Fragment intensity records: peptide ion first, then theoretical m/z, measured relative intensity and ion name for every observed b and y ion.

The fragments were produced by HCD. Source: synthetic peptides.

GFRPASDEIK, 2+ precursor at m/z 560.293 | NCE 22
260.197 / 100 = y2
860.390 / 85 = b8
147.113 / 50 = y1
973.474 / 43 = b9
731.347 / 28 = b7
389.239 / 22 = y3
361.198 / 15 = b3
759.388 / 13 = y7
430.698 / 9 = b8^2+
487.241 / 7 = b9^2+
205.097 / 2 = b2
458.251 / 2 = b4
529.288 / 2 = b5
616.320 / 2 = b6

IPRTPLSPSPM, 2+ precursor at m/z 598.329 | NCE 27
247.111 / 100 = y2
949.547 / 78 = b9
765.462 / 34 = b7
431.196 / 15 = y4
678.430 / 10 = b6
541.787 / 7 = y10^2+
518.228 / 6 = y5
475.277 / 5 = b9^2+
523.803 / 4 = b10^2+
1082.566 / 4 = y10
334.143 / 3 = y3
985.514 / 3 = y9
150.058 / 2 = y1
211.144 / 2 = b2
367.245 / 2 = b3

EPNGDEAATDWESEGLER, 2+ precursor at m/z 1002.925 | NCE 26
1221.538 / 100 = y10
1292.575 / 89 = y11
1363.612 / 56 = y12
690.342 / 52 = y6
1120.491 / 51 = y9
1005.464 / 50 = y8
819.384 / 39 = y7
474.267 / 33 = y4
1492.655 / 22 = y13
304.162 / 15 = y2
175.119 / 14 = y1
938.403 / 14 = y17^2+
603.310 / 13 = y5
713.274 / 8 = b7
642.237 / 7 = b6
784.311 / 7 = b8
1664.703 / 7 = y15
513.194 / 5 = b5
1607.682 / 5 = y14
417.246 / 4 = y3
1000.385 / 4 = b10
1778.746 / 4 = y16
227.103 / 3 = b2
341.146 / 3 = b3
398.167 / 2 = b4
885.358 / 2 = b9
889.877 / 2 = y16^2+
1315.507 / 2 = b12
832.855 / 1 = y15^2+
1186.465 / 1 = b11

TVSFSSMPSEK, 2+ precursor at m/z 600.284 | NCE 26
999.445 / 100 = y9
201.123 / 39 = b2
765.345 / 27 = y7
460.240 / 17 = y4
912.413 / 15 = y8
591.281 / 14 = y5
678.313 / 10 = y6
288.155 / 8 = b3
500.226 / 2 = y9^2+

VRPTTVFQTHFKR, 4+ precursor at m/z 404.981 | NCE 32
482.262 / 100 = y7^2+
688.389 / 88 = y5
555.325 / 77 = b5
175.119 / 48 = y1
450.282 / 43 = y3
587.341 / 43 = y4
256.177 / 27 = b2
454.277 / 23 = b4
344.698 / 22 = y5^2+
531.796 / 20 = y8^2+
816.448 / 20 = y6
294.174 / 19 = y4^2+
408.727 / 17 = y6^2+
303.214 / 14 = y2
654.393 / 12 = b6
963.516 / 7 = y7
321.843 / 4 = y7^3+
506.616 / 3 = y12^3+
582.320 / 3 = y9^2+
278.166 / 2 = b5^2+
422.231 / 1 = y10^3+
801.462 / 1 = b7

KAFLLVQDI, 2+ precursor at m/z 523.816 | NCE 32
573.376 / 100 = b5
132.102 / 86 = y1
672.444 / 63 = b6
247.129 / 59 = y2
460.292 / 39 = b4
915.530 / 37 = b8
800.503 / 17 = b7
375.187 / 14 = y3
347.208 / 13 = b3
200.139 / 5 = b2
474.256 / 4 = y4
336.726 / 3 = b6^2+
587.340 / 2 = y5

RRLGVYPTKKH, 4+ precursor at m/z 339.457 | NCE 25
373.227 / 100 = b6^2+
156.077 / 41 = y1
291.695 / 26 = b5^2+
400.584 / 24 = b10^3+
536.325 / 20 = b9^2+
513.314 / 13 = y4
412.267 / 12 = y3
472.277 / 9 = b8^2+
284.172 / 7 = y2
610.367 / 5 = y5
305.687 / 4 = y5^2+

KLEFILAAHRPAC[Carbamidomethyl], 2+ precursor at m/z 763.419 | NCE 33
895.457 / 100 = y8
782.373 / 88 = y7
711.336 / 53 = y6
640.298 / 40 = y5
1008.541 / 39 = y9
179.048 / 32 = y1
1155.609 / 28 = y10
347.138 / 26 = y3
631.381 / 23 = b5
1284.652 / 23 = y11
371.229 / 22 = b3
503.239 / 19 = y4
518.297 / 19 = b4
642.830 / 17 = y11^2+
242.186 / 14 = b2
699.372 / 9 = y12^2+
744.465 / 8 = b6
815.503 / 7 = b7
1397.736 / 7 = y12
448.232 / 6 = y8^2+
250.086 / 5 = y2
578.308 / 5 = y10^2+
590.353 / 5 = b10^2+
674.398 / 5 = b12^2+
886.540 / 5 = b8
1179.700 / 5 = b10
504.774 / 4 = y9^2+
1023.599 / 3 = b9
391.690 / 2 = y7^2+

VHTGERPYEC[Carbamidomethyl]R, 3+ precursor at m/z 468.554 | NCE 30
584.264 / 100 = y9^2+
237.135 / 22 = b2
533.740 / 18 = y8^2+
652.794 / 11 = y10^2+
724.308 / 8 = y5
335.150 / 7 = y2
175.119 / 3 = y1
440.708 / 3 = y6^2+
338.182 / 2 = b3
362.658 / 2 = y5^2+
464.192 / 2 = y3
505.230 / 1 = y7^2+

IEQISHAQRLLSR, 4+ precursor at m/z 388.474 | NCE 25
534.307 / 100 = y9^2+
590.849 / 67 = y10^2+
479.936 / 45 = y12^3+
422.262 / 32 = y7^2+
490.791 / 27 = y8^2+
436.921 / 17 = y11^3+
356.540 / 15 = y9^3+
394.235 / 12 = y10^3+
243.134 / 10 = b2
327.530 / 10 = y8^3+
386.743 / 8 = y6^2+
175.119 / 5 = y1
355.193 / 5 = b9^3+
532.286 / 5 = b9^2+
371.193 / 3 = b3
375.235 / 3 = y3
654.878 / 3 = y11^2+
322.714 / 2 = y5^2+
488.319 / 2 = y4